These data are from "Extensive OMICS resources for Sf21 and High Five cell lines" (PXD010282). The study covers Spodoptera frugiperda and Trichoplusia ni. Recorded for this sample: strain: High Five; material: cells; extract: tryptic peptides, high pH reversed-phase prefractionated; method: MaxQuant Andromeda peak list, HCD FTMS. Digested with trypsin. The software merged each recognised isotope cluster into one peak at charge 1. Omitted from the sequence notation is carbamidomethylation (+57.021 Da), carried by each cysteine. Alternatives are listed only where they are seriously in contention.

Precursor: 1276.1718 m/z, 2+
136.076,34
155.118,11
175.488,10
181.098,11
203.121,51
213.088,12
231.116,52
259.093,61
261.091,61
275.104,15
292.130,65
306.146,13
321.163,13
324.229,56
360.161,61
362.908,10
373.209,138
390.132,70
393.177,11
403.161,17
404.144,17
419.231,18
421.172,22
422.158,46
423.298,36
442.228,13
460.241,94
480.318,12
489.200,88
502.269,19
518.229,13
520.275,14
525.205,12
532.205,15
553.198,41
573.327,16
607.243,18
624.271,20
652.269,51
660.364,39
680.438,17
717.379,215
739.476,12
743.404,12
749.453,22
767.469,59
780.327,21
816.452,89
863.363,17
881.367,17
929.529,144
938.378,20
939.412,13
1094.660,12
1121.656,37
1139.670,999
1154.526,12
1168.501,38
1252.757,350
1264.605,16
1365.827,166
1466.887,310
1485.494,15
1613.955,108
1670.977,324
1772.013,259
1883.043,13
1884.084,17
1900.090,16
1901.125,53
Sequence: VMEEYQTGFTIIPILVGSLSPEK - confident
Modified residues: none; Elemental formula: C117H187N25O36S; Calculated monoisotopic mass: 2550.3291 Da; Precursor error: -0.0 ppm; Intensity explained: 91%; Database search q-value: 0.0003; Organism: Trichoplusia ni; Neutral mass: 2550.329 Da
Peak annotations:
373.209 → y3 +PEK
460.241 → y4 +S
573.327 → y5 +L
660.364 → y6 +S
717.379 → y7 +G
816.452 → y8 +V
929.529 → y9 +L
1139.670 → y11 +PI
1252.757 → y12 +I
1365.827 → y13 +I
1466.887 → y14 +T
1613.955 → y15 +F
1670.977 → y16 +G
1772.013 → y17 +T
1900.090 → y18 +Q
231.116 → b2 +VM
360.161 → b3 +E
489.200 → b4 +E
652.269 → b5 +Y
780.327 → b6 +Q
881.367 → b7 +T
938.378 → b8 +G
442.228 → y4-H2O
1121.656 → y11-H2O
1883.043 → y18-NH3
863.363 → b7-H2O
1168.501 → b10-H2O
203.121 → a2
624.271 → a5
259.093 → int(EE)
261.091 → int(ME)
292.130 → int(YQ)
306.146 → int(TGF)
324.229 → int(IIP)
390.132 → int(MEE)
393.177 → int(YQT)
403.161 → int(EYQ-H2O)
404.144 → int(EEY-H2O)
419.231 → int(GFTI)
421.172 → int(EYQ)
422.158 → int(EEY)
423.298 → int(PILV)
480.318 → int(PILVG)
553.198 → int(MEEY)
136.076 → immonium Y